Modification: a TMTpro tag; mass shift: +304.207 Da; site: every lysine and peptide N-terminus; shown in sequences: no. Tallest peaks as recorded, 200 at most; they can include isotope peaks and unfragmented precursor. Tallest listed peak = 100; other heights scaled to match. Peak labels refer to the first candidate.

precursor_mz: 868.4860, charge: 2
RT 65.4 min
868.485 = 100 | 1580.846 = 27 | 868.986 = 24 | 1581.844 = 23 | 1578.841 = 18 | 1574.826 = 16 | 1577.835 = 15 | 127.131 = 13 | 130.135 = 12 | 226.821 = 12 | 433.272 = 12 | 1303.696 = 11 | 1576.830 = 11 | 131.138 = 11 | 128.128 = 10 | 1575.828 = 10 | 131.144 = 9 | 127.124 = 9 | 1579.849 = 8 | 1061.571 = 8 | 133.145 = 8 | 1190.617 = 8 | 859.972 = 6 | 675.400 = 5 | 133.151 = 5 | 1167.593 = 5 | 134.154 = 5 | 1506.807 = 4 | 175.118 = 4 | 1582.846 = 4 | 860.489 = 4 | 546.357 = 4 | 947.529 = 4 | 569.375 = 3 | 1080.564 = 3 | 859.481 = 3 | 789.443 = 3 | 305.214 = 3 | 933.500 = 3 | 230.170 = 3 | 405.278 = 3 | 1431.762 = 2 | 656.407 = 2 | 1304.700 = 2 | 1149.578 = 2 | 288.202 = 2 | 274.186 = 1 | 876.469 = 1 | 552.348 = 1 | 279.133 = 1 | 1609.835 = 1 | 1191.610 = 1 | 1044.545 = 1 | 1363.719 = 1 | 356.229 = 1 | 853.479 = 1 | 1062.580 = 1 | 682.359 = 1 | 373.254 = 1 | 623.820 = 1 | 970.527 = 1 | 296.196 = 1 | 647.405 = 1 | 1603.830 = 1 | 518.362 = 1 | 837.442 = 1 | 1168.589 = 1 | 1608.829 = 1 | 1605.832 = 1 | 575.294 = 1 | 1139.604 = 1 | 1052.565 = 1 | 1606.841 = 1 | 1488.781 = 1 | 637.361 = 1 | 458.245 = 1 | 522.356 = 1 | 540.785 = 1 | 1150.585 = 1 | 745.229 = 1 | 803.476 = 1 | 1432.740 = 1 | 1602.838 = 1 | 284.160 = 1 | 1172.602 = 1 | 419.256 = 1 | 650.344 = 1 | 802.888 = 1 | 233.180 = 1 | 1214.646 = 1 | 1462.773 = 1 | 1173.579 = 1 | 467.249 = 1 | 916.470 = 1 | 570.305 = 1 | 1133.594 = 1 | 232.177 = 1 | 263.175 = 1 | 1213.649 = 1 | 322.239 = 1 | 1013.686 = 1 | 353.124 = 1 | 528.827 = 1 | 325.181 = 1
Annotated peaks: reporter 127.124, reporter 127.131, reporter 128.128, reporter 130.135, reporter 131.138, reporter 131.144, reporter 133.145, reporter 133.151, reporter 134.154, y1 175.118, y2 274.186, SPV internal 284.160, PVV internal 296.196, intact tag 305.214, y3-NH3 356.229, y3 373.254, a1 405.278, b1 433.272, a2 518.362, b2 546.357, y5-NH3 552.348, y5 569.375, a3 647.405, y6 656.407, b3 675.400, b4 789.443, y7 803.476, p-H2O++ 859.481, p-NH3++ 859.972, y8 860.489, p++ 868.485, p++ isotope 868.986, b5 876.469, b6-NH3 916.470, b6 933.500, y9 947.529, y10-NH3 1044.545, a7 1052.565, y10 1061.571, y10 isotope 1062.580, b7 1080.564, a8 1139.604, b8-H2O 1149.578, b8-H2O isotope 1150.585, b8 1167.593, b8 isotope 1168.589, y11-H2O 1172.602, y11-NH3 1173.579, y11 1190.617, y11 isotope 1191.610, y12 1303.696, y12 isotope 1304.700, b10 1363.719, b11 1462.773
Top hit: QLENSGFSPVVVR
Est. probability: 99%
Matched intensity: 64% | Bond coverage: 11 of 12 | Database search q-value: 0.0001 | Protein: Putative transcriptional regulator (Bd3101, Q6MIQ0) | Location: 35-47 | Residues the ladder does not order: P9-V10

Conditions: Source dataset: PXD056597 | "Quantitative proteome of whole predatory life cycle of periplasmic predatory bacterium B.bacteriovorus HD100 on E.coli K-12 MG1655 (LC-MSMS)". The specimen is from Bdellovibrio bacteriovorus HD100. Sample details: strain: HD100 and K-12 MG1655; material: cell pellet; genotype: wild type; medium: Ca/HEPES buffer. The sample was digested using trypsin. MS instrument: Orbitrap Fusion Lumos.